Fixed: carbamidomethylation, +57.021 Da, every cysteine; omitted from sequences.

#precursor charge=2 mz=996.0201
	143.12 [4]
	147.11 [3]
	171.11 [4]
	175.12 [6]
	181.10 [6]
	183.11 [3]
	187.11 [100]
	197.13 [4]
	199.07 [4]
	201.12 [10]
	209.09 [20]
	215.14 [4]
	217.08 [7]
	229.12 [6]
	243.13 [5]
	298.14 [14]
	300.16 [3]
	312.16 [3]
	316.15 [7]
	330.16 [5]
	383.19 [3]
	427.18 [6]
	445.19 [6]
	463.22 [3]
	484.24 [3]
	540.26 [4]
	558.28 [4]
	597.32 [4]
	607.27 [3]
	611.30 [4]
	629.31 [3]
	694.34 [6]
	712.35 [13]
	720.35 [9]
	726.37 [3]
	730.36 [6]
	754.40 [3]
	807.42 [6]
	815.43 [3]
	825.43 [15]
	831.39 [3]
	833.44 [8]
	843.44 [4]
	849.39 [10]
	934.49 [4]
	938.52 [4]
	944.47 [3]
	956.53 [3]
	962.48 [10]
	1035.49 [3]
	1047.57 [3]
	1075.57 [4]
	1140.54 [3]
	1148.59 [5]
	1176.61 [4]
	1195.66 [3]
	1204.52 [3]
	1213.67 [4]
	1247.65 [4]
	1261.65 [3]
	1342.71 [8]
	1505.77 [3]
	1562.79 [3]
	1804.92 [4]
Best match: EVSELATILKEEYGIEPA (confident)
Mods: none | Precursor mass error: +5.5 ppm | Explained intensity: 68% | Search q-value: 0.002 | Termini: one end was not made by the enzyme | Order not shown by the fragments: E1-V2, K10-E11, I15-E16, P17-A18
Peaks accounted for: 187.11 -> y2 +PA, 1035.49 -> y9, 1148.59 -> y10 +L, 1261.65 -> y11 +I, 229.12 -> b2 +EV, 316.15 -> b3 +S, 445.19 -> b4 +E, 558.28 -> b5 +L, 629.31 -> b6 +A, 730.36 -> b7 +T, 843.44 -> b8 +I, 956.53 -> b9 +L, 1213.67 -> b11 +KE, 1342.71 -> b12 +E, 1505.77 -> b13 +Y, 1562.79 -> b14 +G, 1804.92 -> b16 +IE, 298.14 -> b3-H2O, 427.18 -> b4-H2O, 540.26 -> b5-H2O, 611.30 -> b6-H2O, 712.35 -> b7-H2O, 825.43 -> b8-H2O, 938.52 -> b9-H2O, 1195.66 -> b11-H2O, 201.12 -> a2, 143.12 -> int. GI-CO, 171.11 -> int. GI, 197.13 -> int. TI-H2O, 199.07 -> int. SE-H2O, 215.14 -> int. TI, 217.08 -> int. SE, 243.13 -> int. EL, 300.16 -> int. GIE, 312.16 -> int. SEL-H2O, 330.16 -> int. SEL, 463.22 -> int. EYGI

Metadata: Protein cleavage by trypsin. Precursors were fragmented using HCD; instrument: Q Exactive Plus.